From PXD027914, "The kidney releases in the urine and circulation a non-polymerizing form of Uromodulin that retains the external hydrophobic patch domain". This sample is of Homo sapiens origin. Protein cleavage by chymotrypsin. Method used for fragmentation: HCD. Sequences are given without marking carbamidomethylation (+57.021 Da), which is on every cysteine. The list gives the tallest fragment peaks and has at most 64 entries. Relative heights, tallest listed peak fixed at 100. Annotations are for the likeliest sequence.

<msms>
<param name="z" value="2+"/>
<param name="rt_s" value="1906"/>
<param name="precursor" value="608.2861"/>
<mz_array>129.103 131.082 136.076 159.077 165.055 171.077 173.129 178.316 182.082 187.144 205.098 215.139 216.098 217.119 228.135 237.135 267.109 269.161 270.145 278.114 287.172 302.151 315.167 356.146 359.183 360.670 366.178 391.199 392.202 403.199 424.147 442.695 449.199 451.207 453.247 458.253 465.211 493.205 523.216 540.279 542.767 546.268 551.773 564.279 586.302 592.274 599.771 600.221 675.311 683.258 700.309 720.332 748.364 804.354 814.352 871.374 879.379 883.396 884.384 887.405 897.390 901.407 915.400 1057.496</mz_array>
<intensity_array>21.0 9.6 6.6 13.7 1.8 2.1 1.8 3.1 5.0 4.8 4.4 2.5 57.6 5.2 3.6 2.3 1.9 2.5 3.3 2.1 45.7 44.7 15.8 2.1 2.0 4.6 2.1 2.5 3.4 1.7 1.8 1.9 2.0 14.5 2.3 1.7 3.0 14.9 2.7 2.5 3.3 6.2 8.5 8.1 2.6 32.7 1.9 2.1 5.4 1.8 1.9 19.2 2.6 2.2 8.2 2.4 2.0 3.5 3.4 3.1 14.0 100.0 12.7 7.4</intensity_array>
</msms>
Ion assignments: 182.082: y1 +Y | 546.268: y4 +HVQ | 675.311: y5 +E | 804.354: y6 +E | 901.407: y7 +P | 451.207: y7++ | 1057.496: y9 +GV | 159.077: b2 +SA | 216.098: b3 +G | 315.167: b4 +V | 391.199: y3-H2O | 883.396: y7-H2O | 884.384: y7-NH3 | 442.695: y7-NH3++ | 131.082: a2 | 287.172: a4 | 599.771: p-NH3++ | 228.135: int VQ | 237.135: int HV | 267.109: int EH | 356.146: int PEE | 366.178: int EHV | 493.205: int PEEH | 592.274: int PEEHV | 720.332: int PEEHVQ | 136.076: immonium Y
Plausible peptides:
#1 SAGVPEEHVQY (99%)
Theoretical neutral mass: 1214.5568 Da | Bond coverage: 7 of 10 | Organism: Homo sapiens | Observed mass: 1214.558 Da | Order not fixed by the main ion series: S1-A2, H8-Q10